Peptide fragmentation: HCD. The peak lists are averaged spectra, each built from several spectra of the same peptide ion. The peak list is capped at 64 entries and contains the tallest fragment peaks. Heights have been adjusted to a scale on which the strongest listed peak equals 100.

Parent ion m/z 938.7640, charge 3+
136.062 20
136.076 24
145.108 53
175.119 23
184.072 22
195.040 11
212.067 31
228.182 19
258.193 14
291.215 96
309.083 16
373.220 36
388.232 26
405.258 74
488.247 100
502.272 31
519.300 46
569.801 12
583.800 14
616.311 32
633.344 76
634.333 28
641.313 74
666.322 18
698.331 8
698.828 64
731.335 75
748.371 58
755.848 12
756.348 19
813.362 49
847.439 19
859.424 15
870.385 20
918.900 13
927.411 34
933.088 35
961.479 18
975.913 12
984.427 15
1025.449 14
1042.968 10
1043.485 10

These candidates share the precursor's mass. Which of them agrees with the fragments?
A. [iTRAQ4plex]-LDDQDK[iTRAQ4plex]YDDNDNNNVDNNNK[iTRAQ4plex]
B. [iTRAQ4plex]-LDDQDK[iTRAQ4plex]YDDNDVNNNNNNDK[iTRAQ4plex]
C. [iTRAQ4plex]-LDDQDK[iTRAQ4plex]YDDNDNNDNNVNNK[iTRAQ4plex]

A, i.e. [iTRAQ4plex]-LDDQDK[iTRAQ4plex]YDDNDNNNVDNNNK[iTRAQ4plex]. Tally of matched b and y ions: 21 for A, 14 for B and 17 for C.

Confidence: almost certain, 99%
Matched peaks:
136.076  imm. Y
145.108  intact tag
258.193  b1
291.215  y1
373.220  b2
388.232  y2-17
405.258  y2
488.247  b3
502.272  b6^2
519.300  y3
583.800  b7^2
616.311  b4
633.344  y4
641.313  b8^2
666.322  DK[iTRAQ4plex]YD internal
698.828  b9^2
731.335  b5
748.371  y5
755.848  b10^2
756.348  b10^2+i
813.362  b11^2
847.439  y6
870.385  b12^2
918.900  b13-17^2
927.411  b13^2
933.088  p-17^3
961.479  y7
975.913  b14-17^2
984.427  b14^2
1025.449  b15-17^2